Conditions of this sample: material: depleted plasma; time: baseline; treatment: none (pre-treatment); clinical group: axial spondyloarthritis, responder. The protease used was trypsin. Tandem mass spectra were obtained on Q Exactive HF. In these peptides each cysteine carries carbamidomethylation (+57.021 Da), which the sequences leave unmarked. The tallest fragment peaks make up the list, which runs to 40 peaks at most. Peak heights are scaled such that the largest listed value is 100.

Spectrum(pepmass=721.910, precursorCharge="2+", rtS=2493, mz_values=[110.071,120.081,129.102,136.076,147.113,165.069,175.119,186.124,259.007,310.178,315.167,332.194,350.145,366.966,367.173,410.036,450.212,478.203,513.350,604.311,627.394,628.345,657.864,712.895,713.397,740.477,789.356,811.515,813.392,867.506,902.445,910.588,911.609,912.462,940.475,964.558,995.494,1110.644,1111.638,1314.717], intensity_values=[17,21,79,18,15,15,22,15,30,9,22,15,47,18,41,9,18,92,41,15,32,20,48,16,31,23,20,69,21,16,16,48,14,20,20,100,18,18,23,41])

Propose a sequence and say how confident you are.
- KGEW[Dioxidation]VALNPLRK [highly likely, 90%]

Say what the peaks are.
[(147.113, "y1"), (513.350, "y4"), (627.394, "y5"), (740.477, "y6"), (811.515, "y7"), (910.588, "y8"), (1314.717, "y11"), (657.864, "y11²⁺"), (186.124, "b2"), (315.167, "b3"), (129.102, "y1-H2O"), (912.462, "b8-H2O"), (713.397, "parent-NH3²⁺")]

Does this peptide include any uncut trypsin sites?
No cut occurred after K1 and R11, so the count is 2.

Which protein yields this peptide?
Complement factor H (CFH, P08603), residues 68 to 79.